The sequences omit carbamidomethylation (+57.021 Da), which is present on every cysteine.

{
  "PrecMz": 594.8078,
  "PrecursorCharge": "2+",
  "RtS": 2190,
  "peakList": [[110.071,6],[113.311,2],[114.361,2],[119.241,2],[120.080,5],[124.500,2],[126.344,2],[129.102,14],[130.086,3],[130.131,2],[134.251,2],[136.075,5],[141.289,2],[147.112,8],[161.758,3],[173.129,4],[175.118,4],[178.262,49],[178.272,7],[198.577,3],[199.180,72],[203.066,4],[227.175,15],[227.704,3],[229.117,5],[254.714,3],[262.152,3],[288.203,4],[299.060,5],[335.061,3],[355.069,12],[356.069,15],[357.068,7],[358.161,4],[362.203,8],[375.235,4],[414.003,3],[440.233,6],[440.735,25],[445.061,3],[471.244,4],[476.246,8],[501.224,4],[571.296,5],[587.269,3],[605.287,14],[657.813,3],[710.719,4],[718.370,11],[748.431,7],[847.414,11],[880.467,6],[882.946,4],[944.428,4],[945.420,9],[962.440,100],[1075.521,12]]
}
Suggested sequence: LIDELENSQK, 0.99
Mods: none | Molecular formula: C50H85N13O20 | Mass error: -2.0 ppm | Share of listed intensity explained: 56% | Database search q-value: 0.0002 | Protein: Kinesin-like protein KIF21A (KIF21A, A0A2I3N9H1) | Protein positions: 660-669 | Order taken from the database: S8-Q9
Labelled peaks: 962.440 -> y8, 199.180 -> a2, 227.175 -> b2, 129.102 -> y1-H2O, 605.287 -> y5, 1075.521 -> y9, 718.370 -> y6, 847.414 -> y7, 945.420 -> y8-NH3, 476.246 -> y4, 147.112 -> y1, 362.203 -> y3, 229.117 -> ID internal, 944.428 -> y8-H2O, 358.161 -> IDE internal, 471.244 -> b4, 130.086 -> y1-NH3

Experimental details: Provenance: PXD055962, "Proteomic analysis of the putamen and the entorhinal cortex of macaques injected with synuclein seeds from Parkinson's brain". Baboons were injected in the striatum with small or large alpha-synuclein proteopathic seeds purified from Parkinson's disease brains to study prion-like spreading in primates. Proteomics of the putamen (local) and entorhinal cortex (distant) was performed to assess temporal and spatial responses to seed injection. Recorded for this sample: organism: Papio (baboon). Digestion enzyme: trypsin. Which instrument and fragmentation? Orbitrap Fusion Lumos and HCD.